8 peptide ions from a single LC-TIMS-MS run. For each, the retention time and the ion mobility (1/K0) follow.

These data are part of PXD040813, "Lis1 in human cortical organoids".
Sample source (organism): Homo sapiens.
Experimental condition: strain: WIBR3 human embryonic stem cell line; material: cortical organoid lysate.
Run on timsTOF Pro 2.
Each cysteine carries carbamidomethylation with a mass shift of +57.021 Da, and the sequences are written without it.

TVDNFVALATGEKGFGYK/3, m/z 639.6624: 59.7 min, 1/K0 0.900
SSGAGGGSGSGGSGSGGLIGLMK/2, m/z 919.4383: 45.8 min, 1/K0 1.046
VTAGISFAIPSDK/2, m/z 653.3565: 53.4 min, 1/K0 0.909
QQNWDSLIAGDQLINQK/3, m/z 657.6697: 64.0 min, 1/K0 0.894
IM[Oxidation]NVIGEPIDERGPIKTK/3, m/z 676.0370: 38.0 min, 1/K0 0.834
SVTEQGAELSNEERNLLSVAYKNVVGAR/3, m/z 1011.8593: 77.9 min, 1/K0 1.154
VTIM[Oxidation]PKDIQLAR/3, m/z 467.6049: 36.8 min, 1/K0 0.801
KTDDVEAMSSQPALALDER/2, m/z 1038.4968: 45.2 min, 1/K0 1.129